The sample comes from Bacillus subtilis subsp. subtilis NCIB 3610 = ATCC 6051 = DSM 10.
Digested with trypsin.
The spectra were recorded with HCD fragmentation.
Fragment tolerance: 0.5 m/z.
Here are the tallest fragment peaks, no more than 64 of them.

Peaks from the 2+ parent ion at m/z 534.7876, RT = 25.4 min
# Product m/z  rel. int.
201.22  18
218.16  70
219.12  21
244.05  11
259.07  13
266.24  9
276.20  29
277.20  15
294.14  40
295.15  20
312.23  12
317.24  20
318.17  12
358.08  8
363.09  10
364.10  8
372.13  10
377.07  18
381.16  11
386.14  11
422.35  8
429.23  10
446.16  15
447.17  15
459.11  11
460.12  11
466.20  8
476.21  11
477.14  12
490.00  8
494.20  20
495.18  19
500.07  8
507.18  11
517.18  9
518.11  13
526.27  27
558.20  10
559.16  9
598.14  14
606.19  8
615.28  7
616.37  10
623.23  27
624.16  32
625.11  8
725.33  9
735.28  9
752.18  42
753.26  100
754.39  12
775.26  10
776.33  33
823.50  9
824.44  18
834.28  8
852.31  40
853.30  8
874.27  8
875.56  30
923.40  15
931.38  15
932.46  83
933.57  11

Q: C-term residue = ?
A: Lysine [K].

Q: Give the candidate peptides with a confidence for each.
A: HGVSLEEVAK (very strong)

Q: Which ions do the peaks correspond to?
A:
218.16 → y2
317.24 → y3
446.16 → y4
775.26 → y7
874.27 → y8
931.38 → y9
294.14 → b3
381.16 → b4
494.20 → b5
623.23 → b6
752.18 → b7
276.20 → b3-H2O
363.09 → b4-H2O
476.21 → b5-H2O
606.19 → b6-NH3
266.24 → a3
466.20 → y9++ or a5

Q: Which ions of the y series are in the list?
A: y2, y3, y4, y7, y8 and y9.